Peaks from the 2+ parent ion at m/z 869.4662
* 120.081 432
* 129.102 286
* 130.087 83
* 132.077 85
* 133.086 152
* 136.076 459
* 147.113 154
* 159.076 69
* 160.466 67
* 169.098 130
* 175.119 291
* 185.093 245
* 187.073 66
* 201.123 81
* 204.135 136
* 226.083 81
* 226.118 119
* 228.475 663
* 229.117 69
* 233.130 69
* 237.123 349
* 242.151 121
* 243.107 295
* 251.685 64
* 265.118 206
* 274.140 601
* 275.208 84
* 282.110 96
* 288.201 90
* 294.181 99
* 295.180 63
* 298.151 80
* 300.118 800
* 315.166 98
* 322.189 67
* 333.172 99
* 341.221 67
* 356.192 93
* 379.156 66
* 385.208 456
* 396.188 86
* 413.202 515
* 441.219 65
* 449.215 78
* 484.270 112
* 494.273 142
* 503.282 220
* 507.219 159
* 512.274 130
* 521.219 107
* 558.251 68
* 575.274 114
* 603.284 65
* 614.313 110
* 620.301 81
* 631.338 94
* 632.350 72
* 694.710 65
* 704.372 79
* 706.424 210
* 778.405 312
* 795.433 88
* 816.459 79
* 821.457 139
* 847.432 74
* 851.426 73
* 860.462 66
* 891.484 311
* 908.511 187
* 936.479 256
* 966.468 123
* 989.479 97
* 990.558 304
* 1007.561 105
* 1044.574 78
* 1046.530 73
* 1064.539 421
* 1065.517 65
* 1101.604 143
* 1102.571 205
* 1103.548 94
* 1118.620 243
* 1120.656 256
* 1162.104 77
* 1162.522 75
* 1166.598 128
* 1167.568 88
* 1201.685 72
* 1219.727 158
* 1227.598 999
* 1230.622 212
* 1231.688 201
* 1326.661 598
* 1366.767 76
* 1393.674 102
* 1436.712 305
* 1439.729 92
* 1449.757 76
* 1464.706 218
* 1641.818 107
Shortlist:
  TYNQLQVIFQGIEGK - near certain, 99%
Matched intensity: 28%; Bond coverage: 12 of 14; Taxon: Homo sapiens; Order not shown by the fragments: T1-Y2, G11-I12
Fragment ions: 147.113 [y1]; 204.135 [y2]; 333.172 [y3]; 503.282 [y5]; 631.338 [y6]; 778.405 [y7]; 891.484 [y8]; 990.558 [y9]; 1118.620 [y10]; 1231.688 [y11]; 265.118 [b2]; 379.156 [b3]; 507.219 [b4]; 620.301 [b5]; 847.432 [b7]; 129.102 [y1-H2O]; 130.087 [y1-NH3]; 315.166 [y3-H2O]; 614.313 [y6-NH3]; 1101.604 [y10-NH3]; 603.284 [b5-NH3]; 237.123 [a2]; 860.462 [precursor-H2O++]; 356.192 [internal NQL]; 120.081 [immonium F]; 136.076 [immonium Y]

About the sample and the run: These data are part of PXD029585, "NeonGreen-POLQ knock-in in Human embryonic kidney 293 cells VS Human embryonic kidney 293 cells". The sample originates from Homo sapiens. Sample conditions: strain: HEK-293T; material: nuclear extract; extract: mNeonGreen-Trap immunoprecipitation. Enzyme used for proteolysis: trypsin. Instrument: Orbitrap Exploris 480 (fragmentation by HCD).